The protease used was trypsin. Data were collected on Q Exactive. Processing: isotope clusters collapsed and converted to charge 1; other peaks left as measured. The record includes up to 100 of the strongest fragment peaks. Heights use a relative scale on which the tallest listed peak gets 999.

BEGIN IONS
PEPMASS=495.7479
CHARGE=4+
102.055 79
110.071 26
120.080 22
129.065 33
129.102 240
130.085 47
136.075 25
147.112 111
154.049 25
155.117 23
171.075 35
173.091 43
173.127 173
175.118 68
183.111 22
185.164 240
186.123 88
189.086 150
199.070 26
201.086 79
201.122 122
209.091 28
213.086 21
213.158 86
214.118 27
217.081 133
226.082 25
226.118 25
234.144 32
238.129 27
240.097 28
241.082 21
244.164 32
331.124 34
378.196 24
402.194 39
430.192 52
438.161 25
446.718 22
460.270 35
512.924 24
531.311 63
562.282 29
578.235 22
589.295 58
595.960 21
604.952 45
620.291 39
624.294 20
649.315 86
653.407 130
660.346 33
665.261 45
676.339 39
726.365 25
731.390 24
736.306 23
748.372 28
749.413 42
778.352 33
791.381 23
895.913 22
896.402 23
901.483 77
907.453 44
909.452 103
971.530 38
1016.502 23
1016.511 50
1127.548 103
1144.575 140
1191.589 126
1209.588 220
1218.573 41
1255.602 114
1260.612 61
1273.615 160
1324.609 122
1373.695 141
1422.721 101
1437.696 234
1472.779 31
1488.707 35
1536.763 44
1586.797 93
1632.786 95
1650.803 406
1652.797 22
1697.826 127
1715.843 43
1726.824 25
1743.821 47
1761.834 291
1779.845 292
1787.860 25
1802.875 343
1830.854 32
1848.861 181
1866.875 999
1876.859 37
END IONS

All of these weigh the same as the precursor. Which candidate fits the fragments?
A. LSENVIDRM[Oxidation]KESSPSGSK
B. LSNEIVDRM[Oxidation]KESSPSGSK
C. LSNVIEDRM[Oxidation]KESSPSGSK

Answer: A

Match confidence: very strong
Labelled peaks: 102.06 [E immonium], 129.10 [y1-H2O], 130.09 [y1-NH3], 147.11 [y1], 173.13 [a2], 183.11 [b2-H2O], 185.16 [internal-VI-CO], 186.12 [internal-NV-CO], 189.09 [internal-SE-CO], 199.07 [internal-SE-H2O], 201.12 [b2], 213.16 [internal-VI], 214.12 [internal-NV], 217.08 [internal-SE], 234.14 [y2], 238.13 [y5^2], 331.12 [internal-SEN], 378.20 [y4], 430.19 [internal-SENV], 512.92 [y14^3], 562.28 [y6], 649.32 [y7], 778.35 [y8], 1209.59 [y11], 1260.61 [y12-CH4SO], 1324.61 [y12], 1373.70 [y13-CH4SO], 1437.70 [y13], 1488.71 [b13-NH3], 1536.76 [y14], 1586.80 [y15-CH4SO], 1632.79 [y15-H2O], 1650.80 [y15], 1715.84 [y16-CH4SO], 1761.83 [y16-H2O], 1779.85 [y16], 1802.88 [y17-CH4SO], 1848.86 [y17-H2O], 1866.88 [y17]